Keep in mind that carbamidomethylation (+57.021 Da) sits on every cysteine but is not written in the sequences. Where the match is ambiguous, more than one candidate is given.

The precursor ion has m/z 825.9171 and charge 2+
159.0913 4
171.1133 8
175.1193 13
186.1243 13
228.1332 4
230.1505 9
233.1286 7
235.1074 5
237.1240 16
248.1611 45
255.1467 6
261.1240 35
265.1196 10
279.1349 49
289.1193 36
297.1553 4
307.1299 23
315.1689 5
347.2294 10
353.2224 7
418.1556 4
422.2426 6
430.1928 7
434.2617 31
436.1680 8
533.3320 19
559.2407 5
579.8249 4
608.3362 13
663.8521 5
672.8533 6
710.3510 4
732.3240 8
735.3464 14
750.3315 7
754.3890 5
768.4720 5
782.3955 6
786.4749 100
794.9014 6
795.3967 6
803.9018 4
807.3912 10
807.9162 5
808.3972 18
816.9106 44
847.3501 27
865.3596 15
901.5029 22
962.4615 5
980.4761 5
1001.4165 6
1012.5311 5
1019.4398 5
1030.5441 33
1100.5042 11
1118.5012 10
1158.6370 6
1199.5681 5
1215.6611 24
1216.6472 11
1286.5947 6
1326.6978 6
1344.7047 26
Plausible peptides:
1) [+42.0106]-TYEGKEDPGVVSVTK - moderate
Neutral mass: 1649.820 Da
Fragment annotation: 186.1243 [internal-GK], 230.1505 [y2-H2O], 248.1611 [y2], 279.1349 [a2], 289.1193 [b2-H2O], 297.1553 [internal-EGK-H2O], 307.1299 [b2], 315.1689 [internal-EGK], 347.2294 [y3], 353.2224 [internal-PGVV], 430.1928 [internal-GKED], 434.2617 [y4], 436.1680 [b3], 533.3320 [y5], 579.8249 [y11^2], 608.3362 [y12^2], 663.8521 [y13-H2O^2], 672.8533 [y13^2], 732.3240 [b6-H2O], 750.3315 [b6], 754.3890 [y14^2], 786.4749 [y8], 816.9106 [prec-H2O^2], 847.3501 [b7-H2O], 865.3596 [b7], 901.5029 [y9], 1001.4165 [b9-H2O], 1012.5311 [y10-H2O], 1019.4398 [b9], 1030.5441 [y10], 1118.5012 [b10], 1158.6370 [y11], 1199.5681 [b11-H2O], 1215.6611 [y12], 1286.5947 [b12-H2O], 1326.6978 [y13-H2O], 1344.7047 [y13]

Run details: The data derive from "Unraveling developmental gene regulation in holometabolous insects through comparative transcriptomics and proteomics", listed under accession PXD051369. Source species: Bombyx mori. The sample: material: whole animal; time: pupa, day 3 post-pupation; stage: pupa. Digest: trypsin. Fragment spectra were generated by HCD and measured on Orbitrap Exploris 480.